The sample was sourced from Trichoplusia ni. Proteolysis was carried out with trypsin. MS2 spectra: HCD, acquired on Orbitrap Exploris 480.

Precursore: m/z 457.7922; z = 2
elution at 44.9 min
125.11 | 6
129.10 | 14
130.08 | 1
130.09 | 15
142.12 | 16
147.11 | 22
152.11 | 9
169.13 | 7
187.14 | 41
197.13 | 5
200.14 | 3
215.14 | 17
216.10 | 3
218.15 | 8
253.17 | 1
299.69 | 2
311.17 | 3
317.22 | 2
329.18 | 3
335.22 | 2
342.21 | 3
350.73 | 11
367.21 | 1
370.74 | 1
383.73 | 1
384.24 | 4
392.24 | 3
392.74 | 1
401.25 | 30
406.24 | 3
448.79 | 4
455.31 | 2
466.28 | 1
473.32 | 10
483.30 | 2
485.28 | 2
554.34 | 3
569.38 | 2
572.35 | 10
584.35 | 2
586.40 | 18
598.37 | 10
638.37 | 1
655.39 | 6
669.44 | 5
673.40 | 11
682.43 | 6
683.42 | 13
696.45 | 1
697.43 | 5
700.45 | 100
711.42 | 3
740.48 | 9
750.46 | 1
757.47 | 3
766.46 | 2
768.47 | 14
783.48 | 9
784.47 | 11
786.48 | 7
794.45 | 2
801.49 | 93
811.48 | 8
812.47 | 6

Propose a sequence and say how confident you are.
{"LTNLRVAK": 0.99}

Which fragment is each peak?
y6 at 700.45; y7 at 801.49; a2 at 187.14; y7(2+) at 401.25; y1 at 147.11; y5 at 586.40; b2 at 215.14; y1-NH3 at 130.09; b7 at 768.47; y1-H2O at 129.10; y6-NH3 at 683.42; y6(2+) at 350.73; y7-NH3 at 784.47; b5 at 598.37; y4 at 473.32; y7-H2O at 783.48; a7 at 740.48; y2 at 218.15; b2-H2O at 197.13; a6 at 669.44; b6 at 697.43; precursor-H2O(2+) at 448.79; internal-NLR at 384.24; y2-H2O at 200.14; b3-H2O at 311.17; b3 at 329.18; internal-TN at 216.10; y6-NH3(2+) at 342.21; y7-H2O(2+) at 392.24; internal-TNLR at 485.28; b5(2+) at 299.69; y4-H2O at 455.31; y3 at 317.22; internal-NLRV at 483.30; y5-NH3 at 569.38; y7-NH3(2+) at 392.74; b7-H2O at 750.46

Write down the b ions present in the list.
b2, b3, b5, b6 and b7.

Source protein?
Large ribosomal subunit protein uL29 (LOC113501556, A0A7E5WEG5), residues 28 to 35.